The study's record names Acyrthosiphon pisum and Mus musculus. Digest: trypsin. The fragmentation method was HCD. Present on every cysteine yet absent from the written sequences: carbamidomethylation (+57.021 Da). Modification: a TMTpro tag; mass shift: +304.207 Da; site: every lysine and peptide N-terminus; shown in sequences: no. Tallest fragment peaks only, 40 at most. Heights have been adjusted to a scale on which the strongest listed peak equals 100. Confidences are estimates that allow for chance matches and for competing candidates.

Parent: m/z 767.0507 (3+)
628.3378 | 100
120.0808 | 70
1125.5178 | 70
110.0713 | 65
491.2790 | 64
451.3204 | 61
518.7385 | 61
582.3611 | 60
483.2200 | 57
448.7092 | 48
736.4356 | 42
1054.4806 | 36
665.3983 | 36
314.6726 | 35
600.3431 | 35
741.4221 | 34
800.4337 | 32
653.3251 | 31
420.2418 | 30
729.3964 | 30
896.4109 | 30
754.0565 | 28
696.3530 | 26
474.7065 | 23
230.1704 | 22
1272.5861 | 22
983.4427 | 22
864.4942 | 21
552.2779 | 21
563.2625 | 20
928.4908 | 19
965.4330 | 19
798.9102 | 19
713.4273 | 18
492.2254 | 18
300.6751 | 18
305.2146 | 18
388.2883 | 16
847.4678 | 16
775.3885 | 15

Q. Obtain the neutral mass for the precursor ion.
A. Evaluating 3 × (m/z − 1.00728) gives 2298.130 Da.

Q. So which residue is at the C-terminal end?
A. Lysine, written K.

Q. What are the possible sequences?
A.
* SCTNESAAFVQAM[Oxidation]MK, probability 0.98

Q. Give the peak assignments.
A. 120.0808 [immonium F] | 1125.5178 [b8] | 451.3204 [y1] | 582.3611 [y2] | 736.4356 [y4-CH4SO] | 1054.4806 [b7] | 665.3983 [y3-CH4SO] | 800.4337 [y4] | 653.3251 [b3] | 729.3964 [y3] | 896.4109 [b5] | 1272.5861 [b9] | 983.4427 [b6] | 864.4942 [y5-CH4SO] | 552.2779 [b2] | 928.4908 [y5] | 965.4330 [b6-H2O] | 305.2146 [intact tag]

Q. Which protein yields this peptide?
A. Carnitine O-palmitoyltransferase 1, muscle isoform (Cpt1b, Q924X2, Mus musculus), residues 607 to 621.

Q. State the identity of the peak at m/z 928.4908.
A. The ion observed at m/z 928.4908 is y5. It represents the last 5 residues (QAMMK), charge 1+.